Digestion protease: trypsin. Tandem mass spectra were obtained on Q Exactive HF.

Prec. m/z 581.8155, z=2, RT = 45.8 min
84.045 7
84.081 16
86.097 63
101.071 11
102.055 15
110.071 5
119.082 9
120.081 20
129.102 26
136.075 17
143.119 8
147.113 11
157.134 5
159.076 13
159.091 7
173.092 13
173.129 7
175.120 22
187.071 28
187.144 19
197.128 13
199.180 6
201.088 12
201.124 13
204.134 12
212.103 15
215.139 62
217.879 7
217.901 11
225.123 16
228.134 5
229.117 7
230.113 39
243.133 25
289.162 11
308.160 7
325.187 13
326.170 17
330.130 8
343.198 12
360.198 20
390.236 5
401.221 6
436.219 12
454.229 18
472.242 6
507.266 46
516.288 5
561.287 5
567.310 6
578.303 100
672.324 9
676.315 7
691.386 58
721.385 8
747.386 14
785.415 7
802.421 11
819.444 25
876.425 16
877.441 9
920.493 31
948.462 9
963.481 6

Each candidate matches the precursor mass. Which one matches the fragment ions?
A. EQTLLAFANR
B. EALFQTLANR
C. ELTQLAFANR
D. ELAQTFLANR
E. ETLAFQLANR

C

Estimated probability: 99%
Fragment matches:
| m/z | ion |
|---|---|
| 84.045 | imm. E-H2O |
| 86.097 | imm. L/I |
| 101.071 | imm. Q |
| 102.055 | a1+ |
| 120.081 | imm. F |
| 175.120 | y1+ |
| 212.103 | internal-TQ-H2O |
| 215.139 | a2+ |
| 225.123 | b2-H2O+ |
| 230.113 | internal-TQ |
| 243.133 | b2+ |
| 289.162 | y2+ |
| 325.187 | internal-LTQ-H2O |
| 326.170 | b3-H2O+ |
| 343.198 | internal-LTQ |
| 360.198 | y3+ |
| 454.229 | b4-H2O+ |
| 472.242 | b4+ |
| 507.266 | y4+ |
| 567.310 | b5-H2O+ |
| 578.303 | y5+ |
| 691.386 | y6+ |
| 785.415 | b7-H2O+ |
| 802.421 | y7-NH3+ |
| 819.444 | y7+ |
| 920.493 | y8+ |